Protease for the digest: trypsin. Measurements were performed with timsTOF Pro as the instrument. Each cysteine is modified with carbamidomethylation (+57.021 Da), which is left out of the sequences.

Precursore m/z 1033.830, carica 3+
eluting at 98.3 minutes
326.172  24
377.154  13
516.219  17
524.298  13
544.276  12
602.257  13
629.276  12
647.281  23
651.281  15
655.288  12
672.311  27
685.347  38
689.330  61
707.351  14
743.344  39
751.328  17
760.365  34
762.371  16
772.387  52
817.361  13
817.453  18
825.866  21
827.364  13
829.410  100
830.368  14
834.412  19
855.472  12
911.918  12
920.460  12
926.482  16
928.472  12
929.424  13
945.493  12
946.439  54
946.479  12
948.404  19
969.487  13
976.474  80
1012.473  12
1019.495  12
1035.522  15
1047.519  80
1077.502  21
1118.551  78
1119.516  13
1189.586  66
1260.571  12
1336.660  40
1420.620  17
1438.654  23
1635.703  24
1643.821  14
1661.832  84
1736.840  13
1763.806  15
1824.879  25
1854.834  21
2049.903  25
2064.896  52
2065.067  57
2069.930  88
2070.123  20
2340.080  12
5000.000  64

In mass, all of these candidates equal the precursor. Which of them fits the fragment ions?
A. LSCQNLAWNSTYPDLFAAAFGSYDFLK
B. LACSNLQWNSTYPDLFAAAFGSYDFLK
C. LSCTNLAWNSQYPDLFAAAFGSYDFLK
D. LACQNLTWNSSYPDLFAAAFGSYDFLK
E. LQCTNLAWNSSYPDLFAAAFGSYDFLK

C. Matched ions (b and y): 12 for A, 12 for B, 17 for C, 12 for D and 12 for E.

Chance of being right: 99%
Marked peaks:
mz,ion
685.347,y5
772.387,y6
829.410,y7
976.474,y8
1047.519,y9
1118.551,y10
1189.586,y11
1336.660,y12
1661.832,y15
1824.879,y16
1077.502,y19²⁺
2340.080,y20
689.330,b6
760.365,b7
946.439,b8
1438.654,b12
1763.806,b15
1643.821,y15-H2O
672.311,b6-NH3
743.344,b7-NH3
929.424,b8-NH3
1420.620,b12-H2O
326.172,int PDL
516.219,int WNSQ
544.276,int PDLFA